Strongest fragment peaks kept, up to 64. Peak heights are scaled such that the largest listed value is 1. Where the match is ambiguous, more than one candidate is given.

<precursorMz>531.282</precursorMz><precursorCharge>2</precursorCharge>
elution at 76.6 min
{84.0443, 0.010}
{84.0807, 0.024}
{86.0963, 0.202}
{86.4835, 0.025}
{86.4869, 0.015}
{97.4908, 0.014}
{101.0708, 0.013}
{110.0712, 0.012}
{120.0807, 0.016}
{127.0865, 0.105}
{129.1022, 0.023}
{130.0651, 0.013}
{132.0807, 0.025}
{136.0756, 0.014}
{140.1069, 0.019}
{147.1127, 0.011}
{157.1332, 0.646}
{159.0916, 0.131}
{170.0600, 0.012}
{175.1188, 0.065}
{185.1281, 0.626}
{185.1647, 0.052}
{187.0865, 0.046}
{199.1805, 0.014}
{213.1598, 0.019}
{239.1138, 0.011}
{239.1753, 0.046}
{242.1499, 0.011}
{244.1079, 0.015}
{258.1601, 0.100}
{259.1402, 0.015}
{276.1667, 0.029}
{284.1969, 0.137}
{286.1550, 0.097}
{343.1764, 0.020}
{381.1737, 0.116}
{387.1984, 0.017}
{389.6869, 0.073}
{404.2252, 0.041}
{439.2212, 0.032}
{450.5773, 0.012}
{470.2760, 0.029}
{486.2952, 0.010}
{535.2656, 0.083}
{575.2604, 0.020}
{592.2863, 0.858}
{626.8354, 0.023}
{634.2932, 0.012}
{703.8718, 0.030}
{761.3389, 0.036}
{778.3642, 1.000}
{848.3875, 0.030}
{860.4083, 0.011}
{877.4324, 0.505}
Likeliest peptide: AIVWGMQTR - confident, 99%
Mods: none
Calculated mass: 1060.5488 Da
Explained intensity: 90%
Bonds covered: 7 of 8
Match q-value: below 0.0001
Source protein: ATP-citrate synthase (ACLY, P53396)
Residues: 499-507
Organism: Homo sapiens
Observed mass: 1060.549 Da
Ions assigned: immonium Q-17 = 84.04 | immonium L/I = 86.10 | immonium Q = 101.07 | a2 = 157.13 | immonium W = 159.09 | y1 = 175.12 | b2 = 185.13 | internal IV-28 = 185.16 | internal IV = 213.16 | internal WG = 244.11 | internal VW-28 = 258.16 | y2-17 = 259.14 | y2 = 276.17 | b3 = 284.20 | internal VW = 286.16 | internal VWG = 343.18 | y6-17(2+) = 381.17 | y3-17 = 387.20 | y6(2+) = 389.69 | y3 = 404.23 | y7(2+) = 439.22 | b4 = 470.28 | y4 = 535.27 | y5-17 = 575.26 | y5 = 592.29 | y6-17 = 761.34 | y6 = 778.36 | y7-17 = 860.41 | y7 = 877.43

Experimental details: The study covers Escherichia coli and Homo sapiens. The sample: strain: A549; material: cells; treatment: 4% formaldehyde fixation; dose: 1 mM labeling reagent; time: 30 min labeling; medium: Ham's F-12K with 10% FBS. Proteins were proteolysed with trypsin. Precursors were fragmented using HCD; instrument: Orbitrap Eclipse.